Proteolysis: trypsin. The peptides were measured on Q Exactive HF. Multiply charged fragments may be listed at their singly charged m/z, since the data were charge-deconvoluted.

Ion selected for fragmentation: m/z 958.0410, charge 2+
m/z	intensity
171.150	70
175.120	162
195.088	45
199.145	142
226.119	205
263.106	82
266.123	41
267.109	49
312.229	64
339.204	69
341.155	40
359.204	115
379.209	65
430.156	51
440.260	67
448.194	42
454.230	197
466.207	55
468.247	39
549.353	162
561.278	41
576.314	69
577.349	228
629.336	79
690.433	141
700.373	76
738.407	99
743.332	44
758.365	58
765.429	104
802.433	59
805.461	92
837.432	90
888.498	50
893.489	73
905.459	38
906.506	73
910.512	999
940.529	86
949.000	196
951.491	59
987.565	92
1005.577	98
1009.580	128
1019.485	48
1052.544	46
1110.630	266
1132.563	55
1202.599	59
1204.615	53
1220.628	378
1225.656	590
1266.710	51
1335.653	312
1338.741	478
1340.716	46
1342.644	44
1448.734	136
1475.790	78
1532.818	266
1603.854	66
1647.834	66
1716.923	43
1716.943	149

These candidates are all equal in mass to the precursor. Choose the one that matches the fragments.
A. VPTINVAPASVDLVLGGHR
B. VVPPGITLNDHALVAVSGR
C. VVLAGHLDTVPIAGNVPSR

C

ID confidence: 99%
Peaks accounted for:
171.150 → a2
175.120 → y1
195.088 → internal GH
199.145 → b2
266.123 → internal AGH
312.229 → b3
339.204 → internal PIAG
359.204 → y3
379.209 → internal LAGH
440.260 → y4-18
549.353 → a6
577.349 → b6
629.336 → y6
690.433 → b7
700.373 → y7
738.407 → y14^2
802.433 → y16^2
805.461 → b8
888.498 → b9-18
893.489 → y9-17
906.506 → b9
910.512 → y9
987.565 → b10-18
1005.577 → b10
1009.580 → y10
1110.630 → y11
1225.656 → y12
1338.741 → y13
1475.790 → y14
1532.818 → y15
1603.854 → y16
1716.943 → y17